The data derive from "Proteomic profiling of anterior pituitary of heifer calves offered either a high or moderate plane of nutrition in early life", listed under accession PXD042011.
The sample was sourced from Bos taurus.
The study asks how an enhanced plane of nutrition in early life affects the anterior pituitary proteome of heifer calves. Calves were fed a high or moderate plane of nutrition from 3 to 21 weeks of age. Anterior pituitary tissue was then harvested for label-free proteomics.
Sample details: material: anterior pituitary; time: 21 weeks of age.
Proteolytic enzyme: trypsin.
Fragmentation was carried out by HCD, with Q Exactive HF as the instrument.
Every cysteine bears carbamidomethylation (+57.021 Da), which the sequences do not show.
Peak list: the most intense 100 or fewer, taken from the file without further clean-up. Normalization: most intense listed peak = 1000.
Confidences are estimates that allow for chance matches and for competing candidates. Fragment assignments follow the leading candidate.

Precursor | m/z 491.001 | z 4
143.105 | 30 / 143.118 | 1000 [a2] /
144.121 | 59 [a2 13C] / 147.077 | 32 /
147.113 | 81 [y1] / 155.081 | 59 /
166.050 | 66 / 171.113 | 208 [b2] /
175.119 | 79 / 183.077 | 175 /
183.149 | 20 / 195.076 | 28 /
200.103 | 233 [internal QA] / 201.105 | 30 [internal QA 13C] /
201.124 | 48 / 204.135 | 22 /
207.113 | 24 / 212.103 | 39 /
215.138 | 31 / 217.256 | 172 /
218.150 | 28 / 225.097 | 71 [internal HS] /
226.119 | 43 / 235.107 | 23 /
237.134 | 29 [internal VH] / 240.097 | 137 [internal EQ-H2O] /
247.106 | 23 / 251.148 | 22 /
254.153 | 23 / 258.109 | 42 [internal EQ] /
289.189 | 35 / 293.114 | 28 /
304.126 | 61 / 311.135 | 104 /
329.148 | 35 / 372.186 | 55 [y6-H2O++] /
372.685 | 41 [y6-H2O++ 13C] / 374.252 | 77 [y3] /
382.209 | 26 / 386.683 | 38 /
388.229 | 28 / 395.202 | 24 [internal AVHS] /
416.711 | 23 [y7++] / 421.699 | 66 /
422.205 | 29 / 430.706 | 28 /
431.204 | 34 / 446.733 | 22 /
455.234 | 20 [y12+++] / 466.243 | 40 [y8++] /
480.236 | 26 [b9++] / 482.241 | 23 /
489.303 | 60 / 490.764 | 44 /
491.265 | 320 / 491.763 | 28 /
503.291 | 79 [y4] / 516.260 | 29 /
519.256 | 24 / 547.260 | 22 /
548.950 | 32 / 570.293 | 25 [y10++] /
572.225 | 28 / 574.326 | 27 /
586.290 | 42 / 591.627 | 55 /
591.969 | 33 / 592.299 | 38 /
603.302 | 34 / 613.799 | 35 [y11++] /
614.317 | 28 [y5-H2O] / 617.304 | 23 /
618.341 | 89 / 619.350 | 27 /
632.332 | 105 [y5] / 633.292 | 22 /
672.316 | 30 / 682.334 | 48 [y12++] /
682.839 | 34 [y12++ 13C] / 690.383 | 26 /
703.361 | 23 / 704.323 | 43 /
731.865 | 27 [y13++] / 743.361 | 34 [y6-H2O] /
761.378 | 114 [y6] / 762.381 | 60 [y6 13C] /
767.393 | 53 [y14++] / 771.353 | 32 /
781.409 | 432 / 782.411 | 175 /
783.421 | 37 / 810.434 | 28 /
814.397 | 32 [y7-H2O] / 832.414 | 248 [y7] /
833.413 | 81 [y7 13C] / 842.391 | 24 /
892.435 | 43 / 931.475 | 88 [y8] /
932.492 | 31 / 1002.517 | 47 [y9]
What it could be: {"GIEQAVHSHAVAEEEARK": "99%"}
Calculated monoisotopic mass: 1959.9763 Da
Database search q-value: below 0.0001
Protein match: MICOS complex subunit MIC60 (IMMT, A7E3V3)
Protein's organism: Bos taurus
Observed mass: 1959.975 Da